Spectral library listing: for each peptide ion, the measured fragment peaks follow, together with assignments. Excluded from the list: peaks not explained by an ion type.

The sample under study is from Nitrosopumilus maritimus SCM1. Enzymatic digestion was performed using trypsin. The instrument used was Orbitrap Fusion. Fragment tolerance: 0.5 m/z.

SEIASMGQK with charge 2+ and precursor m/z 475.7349
mz[735.43] = 36 "y7 13C"
mz[734.43] = 74 "y7"
mz[622.36] = 39 "y6 13C"
mz[621.35] = 100 "y6"
mz[551.34] = 15 "y5 13C"
mz[550.32] = 52 "y5"
mz[463.26] = 20 "y4"
mz[332.21] = 22 "y3"
mz[330.23] = 12 "b3"
mz[217.14] = 86 "b2"
mz[189.11] = 91 "a2"
mz[147.14] = 28 "y1"
mz[129.14] = 24 "y1-H2O"
mz[104.08] = 13 "Imm-M"
Estimated confidence: 99%

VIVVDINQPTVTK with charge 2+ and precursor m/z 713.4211
mz[1214.76] = 39 "y11 13C"
mz[1213.73] = 56 "y11"
mz[1115.64] = 34 "y10 13C"
mz[1114.66] = 70 "y10"
mz[1061.63] = 11 "b10-H2O"
mz[1016.55] = 41 "y9 13C"
mz[1015.58] = 73 "y9"
mz[901.52] = 10 "y8 13C"
mz[900.55] = 20 "y8"
mz[788.43] = 13 "y7 13C"
mz[787.50] = 36 "y7"
mz[656.36] = 10 "y6-NH3"
mz[546.33] = 12 "y5 13C"
mz[545.41] = 44 "y5"
mz[526.38] = 9 "b5"
mz[312.26] = 37 "b3"
mz[213.17] = 100 "b2"
mz[185.18] = 77 "a2"
mz[147.10] = 12 "y1"
Estimated confidence: 99%

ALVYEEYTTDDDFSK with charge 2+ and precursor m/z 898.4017
mz[1513.68] = 59 "y12 13C"
mz[1512.71] = 58 "y12"
mz[1349.60] = 46 "y11"
mz[1332.59] = 16 "y11-NH3"
mz[1331.61] = 13 "y11-H2O"
mz[1221.57] = 44 "y10 13C"
mz[1220.58] = 52 "y10"
mz[1202.55] = 14 "y10-H2O"
mz[1092.59] = 47 "y9 13C"
mz[1091.52] = 67 "y9"
mz[929.43] = 41 "y8 13C"
mz[928.46] = 67 "y8"
mz[828.35] = 17 "y7 13C"
mz[827.45] = 39 "y7"
mz[726.36] = 23 "y6"
mz[611.31] = 23 "y5"
mz[496.24] = 14 "y4"
mz[381.27] = 17 "y3"
mz[284.25] = 64 "b3"
mz[234.14] = 16 "y2"
mz[185.15] = 100 "b2"
mz[157.17] = 40 "a2"
mz[136.16] = 17 "Imm-Y"
Estimated confidence: 99%

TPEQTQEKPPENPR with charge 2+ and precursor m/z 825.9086
mz[1323.66] = 11 "y11"
mz[1095.64] = 12 "y9 13C"
mz[1094.61] = 21 "y9"
mz[1077.54] = 10 "y9-NH3"
mz[966.52] = 15 "y8"
mz[943.48] = 10 "b8 13C"
mz[942.48] = 46 "b8"
mz[837.51] = 16 "y7"
mz[816.86] = 22 "parent-H2O++"
mz[814.44] = 24 "b7"
mz[775.41] = 27 "y13++"
mz[726.90] = 27 "y12++"
mz[709.38] = 100 "y6"
mz[662.30] = 10 "y11++"
mz[456.26] = 13 "b4"
mz[328.11] = 10 "b3"
mz[199.20] = 11 "b2"
Estimated confidence: 99%